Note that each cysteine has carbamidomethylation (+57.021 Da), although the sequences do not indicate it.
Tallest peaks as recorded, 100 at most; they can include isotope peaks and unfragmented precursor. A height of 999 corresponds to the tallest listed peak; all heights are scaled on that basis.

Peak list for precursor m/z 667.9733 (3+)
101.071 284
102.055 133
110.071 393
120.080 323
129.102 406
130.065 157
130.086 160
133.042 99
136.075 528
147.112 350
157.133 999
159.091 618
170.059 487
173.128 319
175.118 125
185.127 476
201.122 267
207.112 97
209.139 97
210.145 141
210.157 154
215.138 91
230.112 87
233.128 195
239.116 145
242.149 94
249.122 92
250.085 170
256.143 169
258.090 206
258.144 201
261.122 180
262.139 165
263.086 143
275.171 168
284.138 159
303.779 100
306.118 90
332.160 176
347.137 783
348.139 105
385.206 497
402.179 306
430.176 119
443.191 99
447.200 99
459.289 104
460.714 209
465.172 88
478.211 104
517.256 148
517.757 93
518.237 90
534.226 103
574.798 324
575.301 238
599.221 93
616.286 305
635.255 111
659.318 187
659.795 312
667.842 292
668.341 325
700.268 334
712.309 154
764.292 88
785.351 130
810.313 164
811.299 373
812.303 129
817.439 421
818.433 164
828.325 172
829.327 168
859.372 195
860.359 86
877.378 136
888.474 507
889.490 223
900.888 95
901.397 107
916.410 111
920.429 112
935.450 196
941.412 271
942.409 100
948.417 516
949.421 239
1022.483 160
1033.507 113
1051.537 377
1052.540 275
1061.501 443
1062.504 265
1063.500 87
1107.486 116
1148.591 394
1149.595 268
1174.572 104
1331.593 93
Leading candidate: ALEYGHNYLIQTDHPCA (high, 99%)
Modifications: only the fixed ones
Error: -3.5 ppm
Measured neutral mass: 2000.898 Da
Specificity: one end was not made by the enzyme
Order not fixed by the main ion series: A1-L2, E3-H6, D13-H14, C16-A17
Peak identities: 101.071 (imm Q); 102.055 (imm E); 110.071 (imm H); 133.042 (imm C(cam)); 136.075 (imm Y); 157.133 (a2); 185.127 (b2); 250.085 (y2); 347.137 (y3); 348.139 (y3 13C); 599.221 (y5); 700.268 (y6); 785.351 (b7); 810.313 (y7-H2O); 811.299 (y7-NH3); 812.303 (y7-NH3 13C); 828.325 (y7); 829.327 (y7 13C); 900.888 (y15-NH3(2+)); 901.397 (y15-NH3(2+) 13C); 941.412 (y8); 942.409 (y8 13C); 948.417 (b8); 949.421 (b8 13C); 1033.507 (a9); 1061.501 (b9); 1062.504 (b9 13C); 1063.500 (b9 13C2); 1174.572 (b10); 1331.593 (y11)

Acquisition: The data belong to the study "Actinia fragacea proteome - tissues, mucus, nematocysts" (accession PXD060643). The sample under study is from Actinia fragacea. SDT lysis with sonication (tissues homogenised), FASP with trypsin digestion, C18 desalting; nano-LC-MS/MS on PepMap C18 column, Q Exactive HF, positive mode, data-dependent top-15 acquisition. Sample details: extract: SDT buffer protein extract, trypsin digest. Digestion enzyme: trypsin. Acquisition details: instrument Q Exactive HF, fragmentation HCD.